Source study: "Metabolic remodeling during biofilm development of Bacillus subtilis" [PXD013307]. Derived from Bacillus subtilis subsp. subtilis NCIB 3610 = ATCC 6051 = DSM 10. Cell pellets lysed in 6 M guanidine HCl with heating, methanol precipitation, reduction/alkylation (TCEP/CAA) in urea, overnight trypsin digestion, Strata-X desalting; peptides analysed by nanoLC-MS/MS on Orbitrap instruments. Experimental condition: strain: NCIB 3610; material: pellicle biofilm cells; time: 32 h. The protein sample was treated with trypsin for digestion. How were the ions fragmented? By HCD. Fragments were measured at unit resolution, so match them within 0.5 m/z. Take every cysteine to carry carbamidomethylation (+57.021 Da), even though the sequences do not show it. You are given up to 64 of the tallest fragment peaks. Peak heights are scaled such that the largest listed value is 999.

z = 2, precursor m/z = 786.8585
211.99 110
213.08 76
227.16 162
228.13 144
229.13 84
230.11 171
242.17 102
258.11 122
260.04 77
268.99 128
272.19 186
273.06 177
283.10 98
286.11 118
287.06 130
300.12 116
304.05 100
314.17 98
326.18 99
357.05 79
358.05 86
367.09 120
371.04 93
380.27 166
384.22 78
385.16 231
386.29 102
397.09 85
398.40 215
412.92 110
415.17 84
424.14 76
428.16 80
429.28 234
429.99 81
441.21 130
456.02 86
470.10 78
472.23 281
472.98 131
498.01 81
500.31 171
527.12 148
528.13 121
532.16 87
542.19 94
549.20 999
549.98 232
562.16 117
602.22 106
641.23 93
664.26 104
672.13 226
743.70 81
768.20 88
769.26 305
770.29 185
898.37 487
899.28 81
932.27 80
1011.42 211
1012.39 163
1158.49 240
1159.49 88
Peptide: DNGQFISFDPNYR [99%]
Mods: none
Elemental formula: C70H97N19O23
Calculated mass: 1571.7005 Da
Precursor error: +1.3 ppm
Intensity explained: 35%
Cleavages seen: 7 of 12
Organism: Bacillus subtilis
Observed mass: 1571.702 Da
Labelled peaks:
ion	m/z
y4	549.20
y5	664.26
y7	898.37
y8	1011.42
y9	1158.49
b2	230.11
b3	287.06
b4	415.17
b5	562.16
y4-NH3	532.16
b2-H2O	211.99
b3-H2O	268.99
b4-H2O	397.09
y7 M+1	899.28
y8 M+1	1012.39
y9 M+1	1159.49